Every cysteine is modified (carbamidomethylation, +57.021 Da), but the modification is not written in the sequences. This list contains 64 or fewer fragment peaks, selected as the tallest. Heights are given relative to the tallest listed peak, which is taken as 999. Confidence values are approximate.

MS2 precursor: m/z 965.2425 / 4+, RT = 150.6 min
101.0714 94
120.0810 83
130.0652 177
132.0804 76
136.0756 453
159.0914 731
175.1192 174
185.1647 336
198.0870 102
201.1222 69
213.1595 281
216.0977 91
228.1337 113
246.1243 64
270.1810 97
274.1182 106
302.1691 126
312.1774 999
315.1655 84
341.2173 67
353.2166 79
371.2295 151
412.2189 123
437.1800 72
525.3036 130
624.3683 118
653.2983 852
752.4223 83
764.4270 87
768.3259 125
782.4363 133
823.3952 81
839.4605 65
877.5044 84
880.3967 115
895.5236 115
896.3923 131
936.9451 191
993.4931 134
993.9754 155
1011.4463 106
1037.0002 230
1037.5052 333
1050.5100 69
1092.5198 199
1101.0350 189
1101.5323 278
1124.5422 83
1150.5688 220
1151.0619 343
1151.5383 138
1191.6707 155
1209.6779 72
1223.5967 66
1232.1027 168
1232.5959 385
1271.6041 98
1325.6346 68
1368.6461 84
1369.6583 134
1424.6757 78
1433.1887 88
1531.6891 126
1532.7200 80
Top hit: VLGTPSVQLVQSWYVQSLLDIMEFLDKDPEDHR
Confidence: 99%
Modified residues: none
Formula: C174H269N43O54S
Precursor error: +1.6 ppm
Share of listed intensity explained: 86%
Cleavages seen: 22 of 32
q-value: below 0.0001
Species: Mus musculus
Residues whose order the peaks leave open: V1-L2, P5-Q8, V10-Q11, D20-I21, M22-E23, D26-K27, P29-D31
Labelled peaks: 312.1774 (y2), 653.2983 (y5), 159.0914 (immonium W), 136.0756 (immonium Y), 1232.5959 (y20^2 13C), 1151.0619 (y19^2 13C), 185.1647 (a2), 1037.5052 (y17^2 13C), 213.1595 (b2), 1101.5323 (y18^2 13C), 1037.0002 (y17^2), 1150.5688 (y19^2), 1092.5198 (y18-NH3^2), 936.9451 (y15^2), 1101.0350 (y18^2), 175.1192 (y1), 1232.1027 (y20^2), 1191.6707 (b12-H2O), 371.2295 (b4), 993.4931 (y16^2), 782.4363 (b8), 525.3036 (internal PSVQL), 1531.6891 (y12), 768.3259 (y6), 412.2189 (internal PSVQ), 624.3683 (internal PSVQLV), 895.5236 (b9), 880.3967 (y14^2), 228.1337 (internal VQ), 1011.4463 (y8), 274.1182 (internal SW), 198.0870 (internal QS-H2O), 1271.6041 (y10), 270.1810 (b3), 101.0714 (immonium Q), 216.0977 (internal QS), 764.4270 (b8-H2O), 315.1655 (internal SVQ), 1368.6461 (y22^2), 877.5044 (b9-H2O), 120.0810 (immonium F), 1124.5422 (y9), 353.2166 (b4-H2O), 437.1800 (internal SWY), 1209.6779 (b12), 201.1222 (internal SL), 341.2173 (internal VQL), 1223.5967 (y20-NH3^2), 246.1243 (internal SW-CO)

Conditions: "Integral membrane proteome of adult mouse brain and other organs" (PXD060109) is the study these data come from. The sample originates from Mus musculus. Label-free quantitative proteomics of integral membrane fractions from brain and other organs of adult wild-type mice, used to compare the abundance of calcium transport systems (PMCA, NCX, SERCA) across tissues. There is one run per tissue. Recorded for this sample: genotype: wild type; material: skeletal muscle; extract: integral membrane fraction (carbonate-extracted); time: adult. Digestion enzyme: trypsin.